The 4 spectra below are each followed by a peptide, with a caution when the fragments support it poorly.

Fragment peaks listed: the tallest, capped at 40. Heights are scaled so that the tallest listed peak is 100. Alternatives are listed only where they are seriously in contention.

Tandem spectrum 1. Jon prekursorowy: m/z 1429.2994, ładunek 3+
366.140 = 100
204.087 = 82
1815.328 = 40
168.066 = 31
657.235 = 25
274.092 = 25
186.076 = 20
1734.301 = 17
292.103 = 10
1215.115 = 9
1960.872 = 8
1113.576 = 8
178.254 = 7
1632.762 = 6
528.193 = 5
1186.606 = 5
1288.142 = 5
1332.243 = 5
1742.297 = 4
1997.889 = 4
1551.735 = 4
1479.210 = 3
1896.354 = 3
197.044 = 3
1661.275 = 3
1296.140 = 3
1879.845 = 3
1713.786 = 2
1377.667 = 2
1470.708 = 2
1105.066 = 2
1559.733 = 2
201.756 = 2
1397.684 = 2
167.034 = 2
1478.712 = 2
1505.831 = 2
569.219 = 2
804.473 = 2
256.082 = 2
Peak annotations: nothing assigned
Peptide call: unknown

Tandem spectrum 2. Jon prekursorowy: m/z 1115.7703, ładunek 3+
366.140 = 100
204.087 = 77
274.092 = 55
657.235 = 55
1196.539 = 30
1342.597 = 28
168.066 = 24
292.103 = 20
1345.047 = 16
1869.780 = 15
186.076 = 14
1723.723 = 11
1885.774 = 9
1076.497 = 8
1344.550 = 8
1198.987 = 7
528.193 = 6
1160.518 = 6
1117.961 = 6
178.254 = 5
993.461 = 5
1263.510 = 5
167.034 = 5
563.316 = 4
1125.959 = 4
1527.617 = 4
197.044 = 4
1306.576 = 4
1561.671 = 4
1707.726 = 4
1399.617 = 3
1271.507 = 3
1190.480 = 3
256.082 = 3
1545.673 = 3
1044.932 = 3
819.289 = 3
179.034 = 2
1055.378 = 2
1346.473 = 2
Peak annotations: nothing assigned
Peptide call: not identified

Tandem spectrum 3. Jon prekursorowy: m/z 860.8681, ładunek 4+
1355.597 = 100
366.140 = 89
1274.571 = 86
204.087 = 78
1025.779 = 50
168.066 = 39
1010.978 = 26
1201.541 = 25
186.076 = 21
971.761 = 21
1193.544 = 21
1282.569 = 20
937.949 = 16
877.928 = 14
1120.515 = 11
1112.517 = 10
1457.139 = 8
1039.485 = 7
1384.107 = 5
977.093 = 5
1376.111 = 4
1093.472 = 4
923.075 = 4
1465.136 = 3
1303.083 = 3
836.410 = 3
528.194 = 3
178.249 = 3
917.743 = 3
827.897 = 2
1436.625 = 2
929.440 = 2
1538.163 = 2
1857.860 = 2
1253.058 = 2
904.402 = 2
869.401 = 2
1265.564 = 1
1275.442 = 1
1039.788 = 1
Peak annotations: nothing assigned
Peptide call: no confident match

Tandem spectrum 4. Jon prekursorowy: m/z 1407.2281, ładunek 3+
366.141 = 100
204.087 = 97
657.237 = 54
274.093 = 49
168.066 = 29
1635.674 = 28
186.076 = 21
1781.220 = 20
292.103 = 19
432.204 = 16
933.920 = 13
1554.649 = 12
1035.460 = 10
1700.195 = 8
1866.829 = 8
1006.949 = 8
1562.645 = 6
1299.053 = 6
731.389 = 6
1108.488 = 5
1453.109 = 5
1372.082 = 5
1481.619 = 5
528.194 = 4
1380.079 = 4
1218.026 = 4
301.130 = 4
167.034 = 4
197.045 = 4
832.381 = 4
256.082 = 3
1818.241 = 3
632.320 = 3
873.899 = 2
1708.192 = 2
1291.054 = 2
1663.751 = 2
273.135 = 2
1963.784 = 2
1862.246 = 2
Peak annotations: {"ox HexHexNAc": 366.141, "ox HexNAc": 204.087, "ox HexHexNAcNeuAc": 657.237, "ox NeuAc-H2O": 274.093, "ox HexNAc-2H2O": 168.066, "ox HexNAc-H2O": 186.076, "ox NeuAc": 292.103, "y3+": 432.204, "Y1++": 933.920, "Y2++": 1035.460, "Y1+": 1866.829, "Y1+Fuc++": 1006.949, "y6+": 731.389, "Y2+Fuc++": 1108.488, "ox Hex2HexNAc": 528.194, "b2+": 301.130, "Y0++": 832.381, "y5+": 632.320, "Y0+": 1663.751, "a2+": 273.135}
Peptide call: HYTN[+2553.9097]SSQDVTVPC[+57.0215]R with an M+2 precursor
Confidence: high
Elemental formula: C166H265N29O95S
Cleavages seen: 4 of 13

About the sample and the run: The biological material was derived from Homo sapiens. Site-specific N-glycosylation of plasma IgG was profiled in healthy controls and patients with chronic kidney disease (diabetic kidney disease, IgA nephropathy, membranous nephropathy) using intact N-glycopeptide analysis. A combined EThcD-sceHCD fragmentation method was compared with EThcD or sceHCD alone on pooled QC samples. Protein cleavage by trypsin. Which instrument and fragmentation? Orbitrap Fusion Lumos and HCD.